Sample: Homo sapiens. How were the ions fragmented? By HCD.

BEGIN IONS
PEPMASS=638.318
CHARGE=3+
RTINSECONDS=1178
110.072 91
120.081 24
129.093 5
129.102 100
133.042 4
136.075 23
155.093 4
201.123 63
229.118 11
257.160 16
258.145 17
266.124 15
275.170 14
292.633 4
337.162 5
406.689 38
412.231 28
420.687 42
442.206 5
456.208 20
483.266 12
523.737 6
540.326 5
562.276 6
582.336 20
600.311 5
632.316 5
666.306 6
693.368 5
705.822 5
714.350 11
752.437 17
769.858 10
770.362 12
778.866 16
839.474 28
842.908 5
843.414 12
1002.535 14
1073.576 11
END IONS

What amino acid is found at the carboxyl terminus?
K = lysine.

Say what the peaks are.
mz,ion
275.170,y2 +QK
412.231,y3 +H
483.266,y4 +A
582.336,y5 +V
752.437,y7 +GI
839.474,y8 +S
1002.535,y9 +Y
1073.576,y10 +A
714.350,y13^2 +C[Carbamidomethyl]GH
778.866,y14^2 +E
842.908,y15^2 +K
562.276,y15^3
229.118,b2 +DL
420.687,b7^2
456.208,b8^2 +A
666.306,b12^2
129.102,y1-H2O
257.160,y2-H2O
258.145,y2-NH3
769.858,y14-H2O^2
770.362,y14-NH3^2
201.123,a2
632.316,precursor-H2O^3
266.124,internal HQ
337.162,internal AHQ
110.072,immonium H
133.042,immonium C(cam)
136.075,immonium Y

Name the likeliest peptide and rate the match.
1) DLKEC[Carbamidomethyl]GHAYSGIVAHQK (0.99)